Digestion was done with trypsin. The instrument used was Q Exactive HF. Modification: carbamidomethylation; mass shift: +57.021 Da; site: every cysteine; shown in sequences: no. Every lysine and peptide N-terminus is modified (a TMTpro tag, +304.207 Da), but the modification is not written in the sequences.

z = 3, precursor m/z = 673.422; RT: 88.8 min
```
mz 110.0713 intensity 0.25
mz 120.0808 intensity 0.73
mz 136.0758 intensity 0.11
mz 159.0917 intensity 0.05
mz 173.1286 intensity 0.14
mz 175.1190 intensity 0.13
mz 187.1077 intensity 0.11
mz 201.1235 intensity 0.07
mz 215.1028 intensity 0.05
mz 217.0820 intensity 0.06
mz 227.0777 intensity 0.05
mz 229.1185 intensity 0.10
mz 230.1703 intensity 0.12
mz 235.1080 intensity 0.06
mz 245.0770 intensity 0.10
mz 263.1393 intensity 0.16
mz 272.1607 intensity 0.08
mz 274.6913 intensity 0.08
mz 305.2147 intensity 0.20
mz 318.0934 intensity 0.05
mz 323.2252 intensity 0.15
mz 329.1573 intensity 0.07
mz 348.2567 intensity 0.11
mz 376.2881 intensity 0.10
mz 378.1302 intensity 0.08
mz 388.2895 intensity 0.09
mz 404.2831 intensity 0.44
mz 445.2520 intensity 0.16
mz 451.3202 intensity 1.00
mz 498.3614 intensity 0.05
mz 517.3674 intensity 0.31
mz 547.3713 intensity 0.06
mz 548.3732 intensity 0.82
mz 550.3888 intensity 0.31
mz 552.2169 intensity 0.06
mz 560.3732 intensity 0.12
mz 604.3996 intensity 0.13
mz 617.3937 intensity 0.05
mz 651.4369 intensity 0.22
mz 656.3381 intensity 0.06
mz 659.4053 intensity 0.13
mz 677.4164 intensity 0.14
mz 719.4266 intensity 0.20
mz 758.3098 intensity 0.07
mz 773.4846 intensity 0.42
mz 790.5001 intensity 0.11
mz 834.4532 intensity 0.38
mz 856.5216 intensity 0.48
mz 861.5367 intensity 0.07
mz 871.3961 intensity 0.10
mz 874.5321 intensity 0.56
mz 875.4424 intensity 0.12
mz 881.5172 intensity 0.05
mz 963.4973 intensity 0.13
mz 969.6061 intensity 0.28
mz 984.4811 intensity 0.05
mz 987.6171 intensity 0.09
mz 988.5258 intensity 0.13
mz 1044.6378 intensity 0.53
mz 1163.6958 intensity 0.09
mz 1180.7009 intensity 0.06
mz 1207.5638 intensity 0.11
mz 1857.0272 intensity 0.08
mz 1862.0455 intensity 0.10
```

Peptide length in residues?
15 residues long.

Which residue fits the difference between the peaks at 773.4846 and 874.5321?
A residue mass of 101.0477, that of threonine (T), matches the observed gap of 101.0475.

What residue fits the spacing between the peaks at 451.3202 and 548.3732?
The residue matching the gap of 97.0530 is proline (P), residue mass 97.0528.

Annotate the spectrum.
451.32 (y(1)) | 548.37 (y(2)) | 274.69 (y(2)^2) | 677.42 (y(3)) | 790.50 (y(4)) | 861.54 (y(5)) | 560.37 (b(3)) | 617.39 (b(4)) | 773.48 (b(6)) | 874.53 (b(7)) | 987.62 (b(8)) | 1044.64 (b(9)) | 659.41 (y(3)-H2O) | 856.52 (b(7)-H2O) | 969.61 (b(8)-H2O) | 348.26 (a(1)) | 173.13 (int VT-CO) | 201.12 (int VT) | 272.16 (int TLG) | 305.21 (intact tag)

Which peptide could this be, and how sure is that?
ALAGGVTLGLAIEPK
Estimated probability: 0.99
Alternative assignments: -

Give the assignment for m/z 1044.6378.
m/z 1044.6378, ion b(9), the first 9 residues (ALAGGVTLG), charge 1+.

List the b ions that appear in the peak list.
b3, b4, b6, b7, b8 and b9.

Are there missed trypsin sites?
None were missed.

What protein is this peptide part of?
Actin filament-associated protein 1 (Afap1, Q8VH46), residues 647 to 661.